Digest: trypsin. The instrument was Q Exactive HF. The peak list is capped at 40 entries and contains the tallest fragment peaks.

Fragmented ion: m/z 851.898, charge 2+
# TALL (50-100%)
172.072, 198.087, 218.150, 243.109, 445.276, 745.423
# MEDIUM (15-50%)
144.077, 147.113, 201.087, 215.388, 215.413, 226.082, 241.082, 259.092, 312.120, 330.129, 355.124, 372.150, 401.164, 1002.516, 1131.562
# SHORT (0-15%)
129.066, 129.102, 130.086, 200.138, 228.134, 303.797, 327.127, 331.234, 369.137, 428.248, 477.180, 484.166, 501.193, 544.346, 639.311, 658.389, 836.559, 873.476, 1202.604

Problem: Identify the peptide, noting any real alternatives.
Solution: [+43.0058]-QAEEAEEQSNVNLAK
Chance of being right: 90%
Other candidates: none close

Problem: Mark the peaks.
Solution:
  129.102 y1-H2O+
  130.086 y1-NH3+
  144.077 a1+
  147.113 y1+
  172.072 b1+
  200.138 y2-H2O+
  201.087 int AE
  218.150 y2+
  226.082 b2-NH3+
  228.134 int NL
  241.082 int EE-H2O
  243.109 b2+
  259.092 int EE
  312.120 int AEE-H2O
  330.129 int AEE
  331.234 y3+
  355.124 b3-NH3+
  372.150 b3+
  401.164 int AEEA
  428.248 y4-NH3+
  445.276 y4+
  484.166 b4-NH3+
  501.193 b4+
  544.346 y5+
  658.389 y6+
  745.423 y7+
  873.476 y8+
  1002.516 y9+
  1131.562 y10+
  1202.604 y11+

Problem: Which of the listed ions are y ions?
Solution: y1, y2, y3, y4, y5, y6, y7, y8, y9, y10 and y11.

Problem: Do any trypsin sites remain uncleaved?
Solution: Missed sites: 0.

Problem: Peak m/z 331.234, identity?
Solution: At m/z 331.234: y3+, corresponding to the last 3 residues (LAK), charge 1+.